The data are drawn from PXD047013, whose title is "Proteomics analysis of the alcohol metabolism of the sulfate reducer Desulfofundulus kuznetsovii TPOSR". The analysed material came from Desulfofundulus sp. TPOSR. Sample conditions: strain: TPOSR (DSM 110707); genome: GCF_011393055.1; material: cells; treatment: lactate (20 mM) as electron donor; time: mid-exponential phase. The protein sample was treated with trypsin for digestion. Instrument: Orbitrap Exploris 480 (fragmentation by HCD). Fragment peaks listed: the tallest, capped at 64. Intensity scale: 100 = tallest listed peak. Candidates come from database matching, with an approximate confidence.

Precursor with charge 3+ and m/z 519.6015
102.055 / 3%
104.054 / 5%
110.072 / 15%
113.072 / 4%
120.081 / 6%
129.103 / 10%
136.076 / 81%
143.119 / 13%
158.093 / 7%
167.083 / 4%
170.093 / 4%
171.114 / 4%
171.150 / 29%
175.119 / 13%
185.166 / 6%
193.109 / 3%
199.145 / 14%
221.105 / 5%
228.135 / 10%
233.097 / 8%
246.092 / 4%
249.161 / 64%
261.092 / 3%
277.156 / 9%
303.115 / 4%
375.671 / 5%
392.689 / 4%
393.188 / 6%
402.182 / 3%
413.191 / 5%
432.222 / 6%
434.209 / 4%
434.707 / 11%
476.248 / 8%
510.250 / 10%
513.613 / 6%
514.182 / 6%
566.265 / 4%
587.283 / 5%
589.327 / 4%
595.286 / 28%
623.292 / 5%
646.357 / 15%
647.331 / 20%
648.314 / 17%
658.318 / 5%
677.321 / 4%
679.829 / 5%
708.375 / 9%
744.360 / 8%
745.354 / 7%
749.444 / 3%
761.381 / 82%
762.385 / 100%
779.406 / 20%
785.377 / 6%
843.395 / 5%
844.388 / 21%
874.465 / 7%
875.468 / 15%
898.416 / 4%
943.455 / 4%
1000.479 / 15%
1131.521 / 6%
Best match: VVINMGVGEATHN[+0.9840]SK
P(correct): 0.85
Competing matches: something unlisted - 0.15
Mods: deamidation on N13 | Calculated monoisotopic mass: 1555.7664 Da | Matched intensity: 18% | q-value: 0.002 | Source protein: Large ribosomal subunit protein uL5 (rplE, A0A1M6G908) | Residues: 34-48 | Order not shown by the fragments: G8-E9, T11-K15
Annotation:
mz,ion
102.055,Imm-E
104.054,Imm-M
110.072,Imm-H
129.103,y1-H2O
171.150,a2
199.145,b2
566.265,y11++
587.283,y5
623.292,y12++
658.318,y6
679.829,y13++
844.388,y8
943.455,y9
1000.479,y10
1131.521,y11